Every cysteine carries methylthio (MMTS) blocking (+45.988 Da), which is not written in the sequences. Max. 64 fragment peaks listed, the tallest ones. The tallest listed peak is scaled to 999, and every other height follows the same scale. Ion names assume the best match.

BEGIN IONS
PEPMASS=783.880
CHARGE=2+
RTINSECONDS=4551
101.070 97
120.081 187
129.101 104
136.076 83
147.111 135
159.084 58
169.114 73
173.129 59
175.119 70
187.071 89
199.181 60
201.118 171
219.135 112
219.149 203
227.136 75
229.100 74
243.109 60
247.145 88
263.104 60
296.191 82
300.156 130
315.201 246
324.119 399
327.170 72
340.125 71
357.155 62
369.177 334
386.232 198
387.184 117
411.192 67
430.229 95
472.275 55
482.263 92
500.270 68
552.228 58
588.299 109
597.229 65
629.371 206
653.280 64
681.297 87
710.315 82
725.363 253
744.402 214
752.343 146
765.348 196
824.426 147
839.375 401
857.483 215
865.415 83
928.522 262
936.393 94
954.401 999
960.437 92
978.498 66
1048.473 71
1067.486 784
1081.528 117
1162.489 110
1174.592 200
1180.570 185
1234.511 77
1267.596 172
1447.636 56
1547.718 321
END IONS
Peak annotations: [(175.119, "y1"), (187.071, "b2"), (300.156, "b3"), (324.119, "y2"), (369.177, "b4-H2O"), (387.184, "b4"), (411.192, "y7-H2O 2+"), (472.275, "a5"), (482.263, "b5-H2O"), (500.270, "b5"), (552.228, "y4"), (653.280, "y5"), (752.343, "y6"), (839.375, "y7"), (936.393, "y8-H2O"), (954.401, "y8"), (1067.486, "y9"), (1180.570, "y10"), (1267.596, "y11")]
Best match: ADLSLLN(+0.98)SVTLDCR
Posterior probability: 0.99
Modified residues: deamidation on N7
Bonds covered: 11 of 13
Measured neutral mass: 1565.745 Da

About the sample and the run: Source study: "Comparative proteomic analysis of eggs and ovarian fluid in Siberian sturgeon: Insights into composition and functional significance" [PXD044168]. Sample: Acipenser baerii. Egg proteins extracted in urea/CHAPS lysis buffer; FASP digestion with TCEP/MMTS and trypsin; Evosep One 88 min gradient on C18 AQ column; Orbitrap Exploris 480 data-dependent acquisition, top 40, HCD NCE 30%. Digestion protease: trypsin. MS used: Orbitrap Exploris 480.